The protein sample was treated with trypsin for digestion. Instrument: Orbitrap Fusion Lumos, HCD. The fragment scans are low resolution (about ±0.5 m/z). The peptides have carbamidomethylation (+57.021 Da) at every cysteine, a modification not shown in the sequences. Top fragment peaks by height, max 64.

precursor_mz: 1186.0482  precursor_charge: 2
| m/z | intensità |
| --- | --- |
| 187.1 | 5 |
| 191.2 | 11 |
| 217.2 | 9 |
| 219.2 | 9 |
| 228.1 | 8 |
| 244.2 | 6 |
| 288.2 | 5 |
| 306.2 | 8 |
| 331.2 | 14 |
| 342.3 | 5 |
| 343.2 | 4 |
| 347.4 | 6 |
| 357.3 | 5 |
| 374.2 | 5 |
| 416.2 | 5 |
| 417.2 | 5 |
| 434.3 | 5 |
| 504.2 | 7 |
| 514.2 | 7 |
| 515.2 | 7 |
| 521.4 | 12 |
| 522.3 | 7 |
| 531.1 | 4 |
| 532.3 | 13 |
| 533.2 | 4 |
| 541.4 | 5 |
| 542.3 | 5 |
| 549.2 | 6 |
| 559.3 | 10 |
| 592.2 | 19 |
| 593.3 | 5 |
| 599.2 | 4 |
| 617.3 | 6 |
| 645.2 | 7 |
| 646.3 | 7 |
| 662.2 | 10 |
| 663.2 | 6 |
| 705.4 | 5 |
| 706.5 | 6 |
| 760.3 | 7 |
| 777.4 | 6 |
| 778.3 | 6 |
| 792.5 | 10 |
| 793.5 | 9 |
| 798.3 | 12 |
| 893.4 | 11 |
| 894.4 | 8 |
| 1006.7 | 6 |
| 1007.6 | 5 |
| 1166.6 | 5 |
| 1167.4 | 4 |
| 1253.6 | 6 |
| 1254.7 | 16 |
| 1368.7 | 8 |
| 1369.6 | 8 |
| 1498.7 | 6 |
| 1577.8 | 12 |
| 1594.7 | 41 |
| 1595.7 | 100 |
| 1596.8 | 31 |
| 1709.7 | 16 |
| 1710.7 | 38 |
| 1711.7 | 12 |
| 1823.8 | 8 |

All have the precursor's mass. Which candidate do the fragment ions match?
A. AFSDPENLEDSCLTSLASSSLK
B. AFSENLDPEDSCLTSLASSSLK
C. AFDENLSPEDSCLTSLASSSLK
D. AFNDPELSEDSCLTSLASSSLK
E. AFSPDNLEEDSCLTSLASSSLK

Option: B; peptide: AFSENLDPEDSCLTSLASSSLK.

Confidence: high, 99%
Fragment ions:
m/z 1594.7: y15
m/z 592.2: y6
m/z 1709.7: y16
m/z 532.3: b5-NH3
m/z 521.4: y5
m/z 1577.8: y15-NH3
m/z 798.3: y15++
m/z 893.4: y9
m/z 191.2: a2
m/z 662.2: b6
m/z 792.5: y8
m/z 219.2: b2
m/z 306.2: b3
m/z 1368.7: y13
m/z 894.4: y9 isotope
m/z 645.2: b6-NH3
m/z 504.2: y5-NH3
m/z 760.3: b7-NH3
m/z 1253.6: y12
m/z 549.2: b5
m/z 347.4: y3
m/z 1006.7: y10
m/z 777.4: b7
m/z 593.3: y6 isotope
m/z 705.4: y7
m/z 1166.6: y11
m/z 416.2: y4-H2O
m/z 288.2: b3-H2O
m/z 434.3: y4
m/z 1167.4: y11 isotope
m/z 533.2: b5-NH3 isotope
m/z 531.1: b5-H2O